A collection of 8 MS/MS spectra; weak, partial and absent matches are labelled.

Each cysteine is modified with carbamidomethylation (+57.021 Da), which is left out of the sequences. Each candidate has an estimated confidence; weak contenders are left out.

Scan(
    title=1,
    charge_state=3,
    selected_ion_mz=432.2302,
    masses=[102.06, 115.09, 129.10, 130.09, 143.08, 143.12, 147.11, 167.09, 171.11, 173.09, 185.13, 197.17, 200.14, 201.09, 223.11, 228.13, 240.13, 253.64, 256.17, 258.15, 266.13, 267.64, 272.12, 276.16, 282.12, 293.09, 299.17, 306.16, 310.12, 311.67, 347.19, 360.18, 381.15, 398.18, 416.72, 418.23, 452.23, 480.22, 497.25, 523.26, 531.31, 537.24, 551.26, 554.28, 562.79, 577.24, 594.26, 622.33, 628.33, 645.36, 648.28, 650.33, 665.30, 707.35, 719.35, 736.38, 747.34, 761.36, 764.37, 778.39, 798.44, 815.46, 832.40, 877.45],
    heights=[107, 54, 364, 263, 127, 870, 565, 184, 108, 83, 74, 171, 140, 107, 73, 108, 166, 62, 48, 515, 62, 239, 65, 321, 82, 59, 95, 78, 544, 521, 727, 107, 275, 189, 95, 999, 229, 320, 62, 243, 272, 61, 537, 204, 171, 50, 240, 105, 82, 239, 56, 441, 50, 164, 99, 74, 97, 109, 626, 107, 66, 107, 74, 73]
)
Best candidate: (+42.01)-KNLHDNLRDK
Confidence: 90%
Precursor neutral mass: 1293.669 Da
Identified fragments: 147.11 y(1); 562.79 y(9)++; 171.11 b(1); 143.08 b(2)++; 650.33 b(5); 764.37 b(6); 877.45 b(7); 129.10 y(1)-H2O; 130.09 y(1)-NH3; 554.28 y(9)-NH3++; 747.34 b(6)-NH3; 143.12 a(1); 622.33 a(5); 736.38 a(6); 480.22 int(NLHD)

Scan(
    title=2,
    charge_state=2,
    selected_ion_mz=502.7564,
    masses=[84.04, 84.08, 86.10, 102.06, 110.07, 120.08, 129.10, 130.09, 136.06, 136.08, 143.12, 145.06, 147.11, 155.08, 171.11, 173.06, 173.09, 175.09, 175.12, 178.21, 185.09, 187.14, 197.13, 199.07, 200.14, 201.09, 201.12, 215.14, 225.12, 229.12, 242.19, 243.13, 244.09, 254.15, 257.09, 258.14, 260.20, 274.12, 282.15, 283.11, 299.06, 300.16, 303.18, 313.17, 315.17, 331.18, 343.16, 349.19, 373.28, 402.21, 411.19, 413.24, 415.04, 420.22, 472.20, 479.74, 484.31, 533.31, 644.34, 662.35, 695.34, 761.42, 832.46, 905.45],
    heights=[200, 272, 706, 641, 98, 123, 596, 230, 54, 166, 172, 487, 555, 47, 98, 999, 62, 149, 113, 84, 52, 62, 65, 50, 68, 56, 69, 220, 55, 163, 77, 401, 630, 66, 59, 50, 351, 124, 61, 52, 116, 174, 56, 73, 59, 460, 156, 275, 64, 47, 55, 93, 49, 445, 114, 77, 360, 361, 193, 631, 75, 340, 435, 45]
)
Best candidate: (+42.01)-EAVEIAW(+15.99)K picked at isotope +1
Confidence: 90%
Precursor neutral mass: 1003.498 Da (M+1 peak)
Identified fragments: 147.11 y(1); 349.19 y(2); 420.22 y(3); 533.31 y(4); 662.35 y(5); 761.42 y(6); 832.46 y(7); 129.10 y(1)-H2O; 130.09 y(1)-NH3; 331.18 y(2)-H2O; 402.21 y(3)-H2O; 644.34 y(5)-H2O; 282.15 int(AVE-H2O); 300.16 int(AVE); 413.24 int(AVEI); 84.04 immonium E-H2O; 84.08 immonium K-NH3; 86.10 immonium L/I; 102.06 immonium E

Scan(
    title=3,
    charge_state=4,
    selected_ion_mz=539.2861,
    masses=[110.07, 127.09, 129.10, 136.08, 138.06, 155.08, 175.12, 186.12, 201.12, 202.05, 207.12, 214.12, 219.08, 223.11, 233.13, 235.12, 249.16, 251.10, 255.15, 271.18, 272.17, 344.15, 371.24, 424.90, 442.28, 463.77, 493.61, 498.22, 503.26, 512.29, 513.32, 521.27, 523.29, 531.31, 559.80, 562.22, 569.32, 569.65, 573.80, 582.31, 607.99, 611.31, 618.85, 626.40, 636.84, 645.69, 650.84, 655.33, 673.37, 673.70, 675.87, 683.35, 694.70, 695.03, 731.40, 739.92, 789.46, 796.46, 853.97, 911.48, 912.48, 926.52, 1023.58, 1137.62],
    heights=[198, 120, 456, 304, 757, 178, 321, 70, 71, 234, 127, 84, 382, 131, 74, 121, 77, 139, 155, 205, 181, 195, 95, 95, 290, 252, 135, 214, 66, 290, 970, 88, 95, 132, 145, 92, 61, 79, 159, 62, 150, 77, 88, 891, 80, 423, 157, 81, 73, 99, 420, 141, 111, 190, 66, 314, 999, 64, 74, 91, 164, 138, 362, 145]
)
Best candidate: AM(+15.99)LDDIKNVNPHYIAAVPR picked at isotope +1
Confidence: 99%
Precursor neutral mass: 2153.115 Da (M+1 peak)
Identified fragments: 175.12 y(1); 272.17 y(2); 371.24 y(3); 186.12 y(3)++; 442.28 y(4); 513.32 y(5); 626.40 y(6); 789.46 y(7); 926.52 y(8); 463.77 y(8)++; 1023.58 y(9); 512.29 y(9)++; 1137.62 y(10); 569.32 y(10)++; 618.85 y(11)++; 675.87 y(12)++; 739.92 y(13)++; 493.61 y(13)+++; 796.46 y(14)++; 531.31 y(14)+++; 853.97 y(15)++; 569.65 y(15)+++; 911.48 y(16)++; 607.99 y(16)+++; 645.69 y(17)+++; 694.70 y(18)+++; 521.27 y(18)++++; 219.08 b(2); 562.22 b(5); 255.15 y(2)-NH3; 731.40 y(13)-NH3++; 155.08 b(2)-CH4SO; 498.22 b(5)-CH4SO; 611.31 b(6)-CH4SO; 207.12 int(PH-CO); 214.12 int(NV); 235.12 int(PH); 344.15 int(LDD); 582.31 int(PHYIA); 110.07 immonium H; 136.08 immonium Y; 695.03 y(18)+++ isotope

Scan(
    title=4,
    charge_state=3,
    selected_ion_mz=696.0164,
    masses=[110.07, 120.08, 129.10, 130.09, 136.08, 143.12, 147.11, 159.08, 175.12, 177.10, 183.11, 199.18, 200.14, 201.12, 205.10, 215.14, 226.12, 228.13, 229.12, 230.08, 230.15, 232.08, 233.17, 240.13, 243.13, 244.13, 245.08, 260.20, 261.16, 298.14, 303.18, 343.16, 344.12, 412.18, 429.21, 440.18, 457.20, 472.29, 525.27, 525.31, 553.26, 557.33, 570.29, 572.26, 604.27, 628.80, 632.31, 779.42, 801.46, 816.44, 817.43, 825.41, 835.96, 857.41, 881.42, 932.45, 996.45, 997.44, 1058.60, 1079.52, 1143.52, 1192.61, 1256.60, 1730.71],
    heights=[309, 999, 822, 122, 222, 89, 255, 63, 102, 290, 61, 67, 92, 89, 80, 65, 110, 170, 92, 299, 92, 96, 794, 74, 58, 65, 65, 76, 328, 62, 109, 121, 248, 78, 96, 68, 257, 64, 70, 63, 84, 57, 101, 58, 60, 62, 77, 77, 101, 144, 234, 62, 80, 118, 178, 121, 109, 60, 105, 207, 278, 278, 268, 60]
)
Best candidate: none found
Precursor neutral mass: 2085.027 Da

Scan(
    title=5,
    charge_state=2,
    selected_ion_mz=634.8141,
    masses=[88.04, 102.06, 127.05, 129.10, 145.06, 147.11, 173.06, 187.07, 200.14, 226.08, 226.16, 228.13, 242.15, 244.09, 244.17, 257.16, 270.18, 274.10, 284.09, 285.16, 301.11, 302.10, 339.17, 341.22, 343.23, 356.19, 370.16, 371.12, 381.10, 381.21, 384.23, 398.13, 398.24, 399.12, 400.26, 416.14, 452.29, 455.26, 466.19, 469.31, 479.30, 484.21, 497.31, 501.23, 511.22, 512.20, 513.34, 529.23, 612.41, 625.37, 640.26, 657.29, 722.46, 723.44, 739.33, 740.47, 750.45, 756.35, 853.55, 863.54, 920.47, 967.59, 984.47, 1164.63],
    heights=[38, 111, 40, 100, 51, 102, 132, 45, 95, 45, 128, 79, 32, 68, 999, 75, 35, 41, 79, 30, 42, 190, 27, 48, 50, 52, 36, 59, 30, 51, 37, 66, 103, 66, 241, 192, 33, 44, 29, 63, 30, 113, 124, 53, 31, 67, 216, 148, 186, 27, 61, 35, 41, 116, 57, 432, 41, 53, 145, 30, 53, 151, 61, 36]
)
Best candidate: no peptide assigned
Precursor neutral mass: 1267.614 Da

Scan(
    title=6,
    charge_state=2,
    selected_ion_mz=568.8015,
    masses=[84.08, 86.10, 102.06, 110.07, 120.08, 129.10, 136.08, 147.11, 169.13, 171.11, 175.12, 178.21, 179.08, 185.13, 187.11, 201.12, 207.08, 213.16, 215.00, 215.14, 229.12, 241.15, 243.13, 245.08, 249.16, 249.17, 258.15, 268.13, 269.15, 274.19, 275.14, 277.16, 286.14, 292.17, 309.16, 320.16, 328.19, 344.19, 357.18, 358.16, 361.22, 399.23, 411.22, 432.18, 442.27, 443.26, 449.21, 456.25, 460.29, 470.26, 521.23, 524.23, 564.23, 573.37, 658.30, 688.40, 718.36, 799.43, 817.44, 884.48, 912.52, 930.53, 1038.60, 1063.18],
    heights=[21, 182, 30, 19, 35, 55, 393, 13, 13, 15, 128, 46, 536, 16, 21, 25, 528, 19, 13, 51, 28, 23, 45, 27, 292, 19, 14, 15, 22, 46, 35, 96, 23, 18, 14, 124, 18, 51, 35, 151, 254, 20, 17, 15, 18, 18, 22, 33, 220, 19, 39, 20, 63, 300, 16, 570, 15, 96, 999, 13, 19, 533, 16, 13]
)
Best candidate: (+42.01)-YLEDLVSVR picked at isotope +1
Confidence: 90%
Precursor neutral mass: 1135.588 Da (M+1 peak)
Identified fragments: 175.12 y(1); 274.19 y(2); 361.22 y(3); 460.29 y(4); 573.37 y(5); 688.40 y(6); 817.44 y(7); 930.53 y(8); 344.19 y(3)-NH3; 443.26 y(4)-NH3; 799.43 y(7)-H2O; 912.52 y(8)-H2O; 187.11 int(VS); 201.12 int(DL-CO); 213.16 int(LV); 215.14 int(LE-CO); 229.12 int(DL); 243.13 int(LE); 245.08 int(ED); 328.19 int(DLV); 358.16 int(LED); 86.10 immonium L/I; 102.06 immonium E; 136.08 immonium Y

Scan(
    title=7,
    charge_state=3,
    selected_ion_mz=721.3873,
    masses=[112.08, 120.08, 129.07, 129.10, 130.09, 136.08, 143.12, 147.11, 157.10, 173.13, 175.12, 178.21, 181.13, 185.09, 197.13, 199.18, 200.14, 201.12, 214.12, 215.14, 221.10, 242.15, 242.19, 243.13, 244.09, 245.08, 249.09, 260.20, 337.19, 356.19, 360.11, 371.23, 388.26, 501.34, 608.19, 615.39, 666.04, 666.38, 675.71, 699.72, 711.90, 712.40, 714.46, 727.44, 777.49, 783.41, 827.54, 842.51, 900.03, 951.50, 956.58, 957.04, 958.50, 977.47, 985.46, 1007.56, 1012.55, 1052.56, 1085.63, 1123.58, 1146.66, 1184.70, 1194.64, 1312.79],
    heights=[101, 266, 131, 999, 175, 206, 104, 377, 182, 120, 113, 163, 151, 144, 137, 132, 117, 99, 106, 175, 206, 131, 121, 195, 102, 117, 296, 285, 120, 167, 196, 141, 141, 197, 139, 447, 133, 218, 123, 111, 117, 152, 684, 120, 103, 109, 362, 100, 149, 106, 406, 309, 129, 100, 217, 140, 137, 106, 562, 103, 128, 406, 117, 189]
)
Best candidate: M(+15.99)TDDEIKKVEEIVNLQIK picked at isotope +1
Confidence: 99%
Precursor neutral mass: 2161.140 Da (M+1 peak)
Identified fragments: 147.11 y(1); 260.20 y(2); 388.26 y(3); 501.34 y(4); 615.39 y(5); 714.46 y(6); 827.54 y(7); 956.58 y(8); 1085.63 y(9); 1184.70 y(10); 1312.79 y(11); 777.49 y(13)++; 957.04 y(16)++; 1007.56 y(17)++; 249.09 b(2); 608.19 b(5); 977.47 b(8); 129.10 y(1)-H2O; 130.09 y(1)-NH3; 242.19 y(2)-H2O; 371.23 y(3)-NH3; 185.09 b(2)-CH4SO; 1012.55 b(9)-CH4SO; 221.10 a(2); 699.72 precursor-CH4SO+++; 214.12 int(VN); 215.14 int(EI-CO); 242.15 int(LQ); 243.13 int(EI); 245.08 int(DE); 356.19 int(NLQ); 360.11 int(DDE)

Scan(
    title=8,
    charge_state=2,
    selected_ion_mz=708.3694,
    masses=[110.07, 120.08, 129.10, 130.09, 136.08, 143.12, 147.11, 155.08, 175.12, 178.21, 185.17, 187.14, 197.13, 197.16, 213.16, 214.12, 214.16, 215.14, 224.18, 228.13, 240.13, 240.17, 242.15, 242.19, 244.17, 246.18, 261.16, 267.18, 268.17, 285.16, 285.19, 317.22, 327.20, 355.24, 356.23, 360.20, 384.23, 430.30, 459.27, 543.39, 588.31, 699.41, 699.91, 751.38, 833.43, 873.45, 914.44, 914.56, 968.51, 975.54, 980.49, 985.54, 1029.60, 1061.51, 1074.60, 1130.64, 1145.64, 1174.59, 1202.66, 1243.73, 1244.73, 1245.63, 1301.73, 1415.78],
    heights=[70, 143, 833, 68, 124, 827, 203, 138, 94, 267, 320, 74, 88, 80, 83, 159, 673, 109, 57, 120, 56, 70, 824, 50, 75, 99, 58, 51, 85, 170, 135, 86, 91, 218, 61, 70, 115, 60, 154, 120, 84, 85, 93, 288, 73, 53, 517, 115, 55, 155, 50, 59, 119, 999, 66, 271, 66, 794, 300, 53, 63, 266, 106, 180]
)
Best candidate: unknown
Precursor neutral mass: 1414.724 Da

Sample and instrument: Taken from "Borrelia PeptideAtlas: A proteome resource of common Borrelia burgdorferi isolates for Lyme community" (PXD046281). Organism of origin: Borreliella burgdorferi.